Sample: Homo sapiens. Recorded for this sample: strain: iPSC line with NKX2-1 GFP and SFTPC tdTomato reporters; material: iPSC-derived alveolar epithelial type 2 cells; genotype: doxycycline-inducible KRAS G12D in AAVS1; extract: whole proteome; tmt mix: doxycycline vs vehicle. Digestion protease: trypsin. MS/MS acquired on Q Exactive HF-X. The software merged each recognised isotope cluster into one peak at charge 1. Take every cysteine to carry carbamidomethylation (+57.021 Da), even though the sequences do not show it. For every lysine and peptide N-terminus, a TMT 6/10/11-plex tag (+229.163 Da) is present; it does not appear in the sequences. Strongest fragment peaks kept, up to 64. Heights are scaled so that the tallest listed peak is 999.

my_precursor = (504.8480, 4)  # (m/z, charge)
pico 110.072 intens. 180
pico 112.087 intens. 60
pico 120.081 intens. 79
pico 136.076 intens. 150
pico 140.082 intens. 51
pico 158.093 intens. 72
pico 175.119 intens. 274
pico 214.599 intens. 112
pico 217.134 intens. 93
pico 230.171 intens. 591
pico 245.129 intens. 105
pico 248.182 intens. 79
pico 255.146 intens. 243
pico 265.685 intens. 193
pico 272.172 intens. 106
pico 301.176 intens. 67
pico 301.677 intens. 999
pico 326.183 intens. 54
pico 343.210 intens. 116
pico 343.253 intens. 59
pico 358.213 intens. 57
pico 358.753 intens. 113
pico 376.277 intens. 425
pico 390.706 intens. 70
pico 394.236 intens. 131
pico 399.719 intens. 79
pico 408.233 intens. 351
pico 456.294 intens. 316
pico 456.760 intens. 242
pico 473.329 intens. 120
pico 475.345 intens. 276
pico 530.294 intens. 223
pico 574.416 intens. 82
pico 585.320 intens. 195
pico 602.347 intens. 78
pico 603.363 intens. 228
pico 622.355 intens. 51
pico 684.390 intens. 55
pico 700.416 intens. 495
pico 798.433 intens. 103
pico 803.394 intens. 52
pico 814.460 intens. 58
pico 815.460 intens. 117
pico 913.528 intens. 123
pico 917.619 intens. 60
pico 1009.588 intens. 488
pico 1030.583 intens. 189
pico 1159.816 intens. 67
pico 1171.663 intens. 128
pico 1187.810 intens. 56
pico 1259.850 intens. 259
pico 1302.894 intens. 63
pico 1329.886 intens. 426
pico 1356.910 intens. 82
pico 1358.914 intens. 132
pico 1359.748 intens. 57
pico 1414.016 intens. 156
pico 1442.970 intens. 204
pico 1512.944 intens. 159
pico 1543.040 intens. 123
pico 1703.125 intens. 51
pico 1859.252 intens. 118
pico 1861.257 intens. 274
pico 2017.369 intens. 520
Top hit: KSGKVAAIVVK, very likely
Modified residues: only the fixed ones; Molecular formula: C82[13C]16H174N18[15N]4O21; Error: -0.7 ppm; Explained intensity: 19%; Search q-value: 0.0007; Source protein: Tight junction protein 2 (TJP2, Q9UDY2); Neutral mass: 2015.363 Da
Ion assignments: 230.171: intact tag, 1329.886: b7+, 376.277: y1+, 475.345: y2+, 1442.970: b8+, 574.416: y3+, 1159.816: a5+, 1187.810: b5+